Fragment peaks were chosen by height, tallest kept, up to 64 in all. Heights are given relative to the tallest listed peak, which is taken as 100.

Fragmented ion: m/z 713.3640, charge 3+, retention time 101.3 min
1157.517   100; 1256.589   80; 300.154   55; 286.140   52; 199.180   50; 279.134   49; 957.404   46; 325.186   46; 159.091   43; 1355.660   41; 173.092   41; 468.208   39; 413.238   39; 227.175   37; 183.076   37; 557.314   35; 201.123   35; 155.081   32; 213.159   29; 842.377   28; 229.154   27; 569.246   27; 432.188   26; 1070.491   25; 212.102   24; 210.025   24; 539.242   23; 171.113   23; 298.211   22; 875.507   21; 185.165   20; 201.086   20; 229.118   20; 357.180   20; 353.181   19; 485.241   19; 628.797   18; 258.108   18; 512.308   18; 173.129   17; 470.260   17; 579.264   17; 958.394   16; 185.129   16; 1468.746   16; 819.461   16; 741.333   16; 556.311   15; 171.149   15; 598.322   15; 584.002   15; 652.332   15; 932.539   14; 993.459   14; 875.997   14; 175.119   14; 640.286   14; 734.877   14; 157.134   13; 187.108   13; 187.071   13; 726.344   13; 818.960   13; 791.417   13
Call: EAGLDALLVVSLN(deam)TTAHHEF
Reliability: 99%
Other candidates: none close
Modified residues: deamidation on N13; Elemental formula: C95H148N24O32; Calculated monoisotopic mass: 2137.0691 Da; Mass error: +0.5 ppm; Share of listed intensity explained: 68%; Protein: Collagen alpha-5(VI) chain (COL6A5, A8TX70); Protein's organism: Homo sapiens; Precursor neutral mass: 2137.070 Da
Labelled peaks:
ion	m/z
y10	1157.52
y11	1256.59
internal LDA	300.15
internal GLD	286.14
internal LL-28	199.18
y8	957.40
y12	1355.66
a2	173.09
b5-18	468.21
internal LDAL	413.24
internal LL	227.18
b2-18	183.08
internal SL	201.12
internal LV	213.16
y7	842.38
y4	569.25
y3	432.19
y9	1070.49
b6-18	539.24
internal GL	171.11
internal ALL	298.21
internal LV-28	185.17
b2	201.09
internal LD	229.12
b4-18	353.18
y11^2	628.80
b3	258.11
internal SL-28	173.13
y10^2	579.26
internal AL	185.13
y13	1468.75
y6	741.33
b7-18	652.33
y5	640.29
y13^2	734.88
internal AL-28	157.13
internal VS	187.11
internal DA	187.07
y14^2	791.42

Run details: Sample from Homo sapiens. Sample conditions: material: lung tissue; clinical group: adjacent non-malignant lung tissue; method: nanoLC-MS/MS, Q Exactive Plus, data-dependent, label-free. Fragmentation was done with HCD.